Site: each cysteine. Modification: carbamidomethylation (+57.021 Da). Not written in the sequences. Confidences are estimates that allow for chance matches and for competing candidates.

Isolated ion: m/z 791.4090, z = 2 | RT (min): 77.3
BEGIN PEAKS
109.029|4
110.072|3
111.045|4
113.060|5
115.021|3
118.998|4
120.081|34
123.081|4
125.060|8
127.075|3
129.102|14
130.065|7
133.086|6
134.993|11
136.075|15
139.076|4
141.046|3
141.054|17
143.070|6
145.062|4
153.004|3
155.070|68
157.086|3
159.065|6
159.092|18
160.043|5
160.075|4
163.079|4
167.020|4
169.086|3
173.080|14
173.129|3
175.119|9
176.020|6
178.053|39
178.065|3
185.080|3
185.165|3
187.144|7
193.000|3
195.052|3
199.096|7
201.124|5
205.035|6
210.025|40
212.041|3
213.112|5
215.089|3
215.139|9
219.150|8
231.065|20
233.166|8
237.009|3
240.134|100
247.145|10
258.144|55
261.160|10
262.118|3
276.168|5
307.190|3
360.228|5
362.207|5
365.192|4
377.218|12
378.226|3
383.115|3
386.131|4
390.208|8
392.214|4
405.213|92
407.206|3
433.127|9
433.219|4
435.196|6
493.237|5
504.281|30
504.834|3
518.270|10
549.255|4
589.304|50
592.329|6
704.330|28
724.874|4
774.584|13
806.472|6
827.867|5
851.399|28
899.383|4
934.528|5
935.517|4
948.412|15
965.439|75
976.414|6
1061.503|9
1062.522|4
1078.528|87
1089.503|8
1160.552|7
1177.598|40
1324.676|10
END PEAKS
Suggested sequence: [Carbamyl]-TLFVINFDAQNTR
Est. probability: 90%
Chemical formula: C70H108N20O22 | Monoisotopic mass: 1580.7947 Da | Precursor error: +5.5 ppm | Intensity explained: 57% | Bond coverage: 12 of 12 | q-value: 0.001 | Residues whose order the peaks leave open: none
Peak identities: 120.081 imm(F); 145.062 b1; 175.119 y1; 219.150 int FV-CO; 233.166 int LF-CO; 240.134 b2-H2O; 247.145 int FV; 258.144 b2; 261.160 int LF; 262.118 int NF; 276.168 y2; 360.228 int LFV; 377.218 a3; 390.208 y3; 405.213 b3; 504.281 b4; 518.270 y4; 589.304 y5; 704.330 y6; 851.399 y7; 948.412 y8-NH3; 965.439 y8; 1061.503 y9-NH3; 1078.528 y9; 1177.598 y10; 1324.676 y11

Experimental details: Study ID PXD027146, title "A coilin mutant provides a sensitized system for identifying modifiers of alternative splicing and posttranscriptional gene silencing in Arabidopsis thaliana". The material is from Arabidopsis thaliana. Recorded for this sample: strain: Col-0; material: seedlings; time: 2 weeks old. Peptides were generated by digestion with trypsin. The fragmentation method was HCD, and the measurements were made on Q Exactive.